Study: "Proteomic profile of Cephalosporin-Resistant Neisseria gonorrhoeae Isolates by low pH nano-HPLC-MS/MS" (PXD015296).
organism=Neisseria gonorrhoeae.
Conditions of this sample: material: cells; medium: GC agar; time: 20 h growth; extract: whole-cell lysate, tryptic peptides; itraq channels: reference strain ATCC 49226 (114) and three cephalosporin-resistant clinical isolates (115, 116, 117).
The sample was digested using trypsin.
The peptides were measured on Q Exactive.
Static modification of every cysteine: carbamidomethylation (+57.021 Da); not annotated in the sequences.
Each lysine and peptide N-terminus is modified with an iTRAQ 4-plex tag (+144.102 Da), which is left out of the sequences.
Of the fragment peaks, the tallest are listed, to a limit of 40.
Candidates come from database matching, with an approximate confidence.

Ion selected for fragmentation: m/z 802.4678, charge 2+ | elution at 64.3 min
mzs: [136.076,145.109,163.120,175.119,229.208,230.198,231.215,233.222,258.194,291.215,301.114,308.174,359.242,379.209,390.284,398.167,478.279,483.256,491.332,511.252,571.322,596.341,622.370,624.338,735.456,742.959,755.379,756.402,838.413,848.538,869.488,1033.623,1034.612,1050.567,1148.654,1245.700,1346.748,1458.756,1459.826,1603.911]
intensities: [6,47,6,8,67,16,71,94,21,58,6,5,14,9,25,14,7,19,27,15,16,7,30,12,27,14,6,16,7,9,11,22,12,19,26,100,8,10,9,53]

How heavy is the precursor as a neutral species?
Taking the proton mass 1.00728 off the m/z and then multiplying by 2 gives 1602.921 Da.

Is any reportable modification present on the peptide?
No modification to report.

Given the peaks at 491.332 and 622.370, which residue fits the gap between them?
Spacing 131.038 -> methionine (M), residue mass 131.040.

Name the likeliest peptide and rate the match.
ITPDGQIIMTVK
Conf.: near certain

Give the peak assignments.
291.215 -> y1 | 390.284 -> y2 | 491.332 -> y3 | 622.370 -> y4 | 735.456 -> y5 | 848.538 -> y6 | 1033.623 -> y8 | 1148.654 -> y9 | 1245.700 -> y10 | 1346.748 -> y11 | 258.194 -> b1 | 359.242 -> b2 | 571.322 -> b4 | 756.402 -> b6 | 869.488 -> b7 | 230.198 -> a1 | 301.114 -> int DGQ | 398.167 -> int PDGQ | 511.252 -> int PDGQI | 624.338 -> int PDGQII | 145.109 -> intact tag

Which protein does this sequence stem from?
Type IV pilus biogenesis and competence protein PilQ (pilQ, P35819), residues 622 to 633 (not unique: other genes encoding it, 1).

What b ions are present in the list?
b1, b2, b4, b6 and b7.

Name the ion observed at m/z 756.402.
The peak at m/z 756.402 is assigned to b6, which represents the first 6 residues (ITPDGQ), charge 1+.